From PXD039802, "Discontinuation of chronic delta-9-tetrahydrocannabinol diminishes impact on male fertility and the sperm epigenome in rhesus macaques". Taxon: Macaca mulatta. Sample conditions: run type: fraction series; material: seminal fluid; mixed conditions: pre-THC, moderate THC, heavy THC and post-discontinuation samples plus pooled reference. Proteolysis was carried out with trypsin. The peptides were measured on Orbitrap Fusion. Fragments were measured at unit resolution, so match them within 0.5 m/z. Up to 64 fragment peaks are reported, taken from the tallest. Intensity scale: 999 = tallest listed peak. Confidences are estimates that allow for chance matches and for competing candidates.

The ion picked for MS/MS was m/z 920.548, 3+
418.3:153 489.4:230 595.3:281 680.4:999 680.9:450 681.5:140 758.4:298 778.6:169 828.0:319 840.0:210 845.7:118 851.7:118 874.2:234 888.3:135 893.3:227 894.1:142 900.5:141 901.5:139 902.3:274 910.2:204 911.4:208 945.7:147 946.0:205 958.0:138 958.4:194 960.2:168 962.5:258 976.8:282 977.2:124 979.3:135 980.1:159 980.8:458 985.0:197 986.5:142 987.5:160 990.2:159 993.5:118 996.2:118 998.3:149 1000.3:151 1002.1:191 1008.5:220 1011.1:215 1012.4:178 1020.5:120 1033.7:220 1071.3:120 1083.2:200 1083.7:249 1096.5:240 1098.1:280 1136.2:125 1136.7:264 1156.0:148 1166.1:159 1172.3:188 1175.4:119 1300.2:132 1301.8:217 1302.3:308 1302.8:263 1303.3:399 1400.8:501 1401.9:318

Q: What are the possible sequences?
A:
1. [+304.2071]-LAPNNLK[+304.2071]PVVAEFYGSK[+304.2071] [99%]

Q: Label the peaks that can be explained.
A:
b7(2+): 680.4
y10: 1400.8
b10(2+): 828.0
y10 isotope: 1401.9
y4: 758.4
y3: 595.3
b2: 489.4
b14(2+): 1083.2
b13(2+): 1002.1
b9(2+): 778.6
b1: 418.3
y15(2+): 1136.2

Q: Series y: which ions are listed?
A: y3, y4, y10 and y15.

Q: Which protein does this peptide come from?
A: Serotransferrin (TF, F7DHR8), residues 91 to 107 (other genes whose proteins hold it: 1).

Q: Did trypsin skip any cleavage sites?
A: None.